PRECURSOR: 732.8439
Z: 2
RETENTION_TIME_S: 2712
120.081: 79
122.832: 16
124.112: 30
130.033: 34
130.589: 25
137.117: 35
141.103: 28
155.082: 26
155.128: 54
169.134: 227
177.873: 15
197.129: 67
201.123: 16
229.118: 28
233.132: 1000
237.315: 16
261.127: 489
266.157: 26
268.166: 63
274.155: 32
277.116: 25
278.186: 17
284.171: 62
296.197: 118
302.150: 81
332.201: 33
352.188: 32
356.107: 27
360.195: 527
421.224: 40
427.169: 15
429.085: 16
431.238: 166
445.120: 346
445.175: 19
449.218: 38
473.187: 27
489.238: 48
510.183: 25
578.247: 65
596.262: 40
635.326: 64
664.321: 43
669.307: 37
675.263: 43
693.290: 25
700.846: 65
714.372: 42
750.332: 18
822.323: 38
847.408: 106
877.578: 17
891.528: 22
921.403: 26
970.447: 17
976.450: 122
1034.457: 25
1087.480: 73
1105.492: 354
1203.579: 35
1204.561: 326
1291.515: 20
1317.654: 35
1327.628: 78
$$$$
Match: M[Oxidation]LVEEDPGFFEK[Label:13C(6)15N(2)]
Est. probability: 99%
Mods: oxidation on M1 and a heavy SILAC label on K12 | Error: -0.1 ppm | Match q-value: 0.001 | Protein match: Carbonic anhydrase 2 (can, P61517) | Position in protein: 17-28 | Organism: Escherichia coli | Order not fixed by the main ion series: D6-P7, G8-F9
Labelled peaks: {"y1 +K[Label:13C(6)15N(2)]": 155.128, "y2 +E": 284.171, "y3 +F": 431.238, "y5 +GF": 635.326, "y7 +DP": 847.408, "y8 +E": 976.450, "y9 +E": 1105.492, "y10 +V": 1204.561, "y11 +L": 1317.654, "b2 +M[Oxidation]L": 261.127, "b3 +V": 360.195, "b4 +E": 489.238, "b9": 1034.457, "y1-H2O": 137.117, "y2-H2O": 266.157, "y6-H2O": 714.372, "y9-H2O": 1087.480, "b2-CH4SO": 197.129, "b3-CH4SO": 296.197, "b6-CH4SO": 669.307, "b9-CH4SO": 970.447, "a2": 233.132, "a3": 332.201, "p-CH4SO(2+)": 700.846, "int(PG)": 155.082, "int(VE-CO)": 201.123, "int(VE)": 229.118, "int(FE)": 277.116, "int(PGF)": 302.150, "int(PGFF)": 449.218, "int(VEED)": 473.187, "F immonium": 120.081}

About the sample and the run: Organism of origin: Escherichia coli. The protein sample was treated with trypsin for digestion. MS2 spectra: HCD, acquired on LTQ Orbitrap Elite.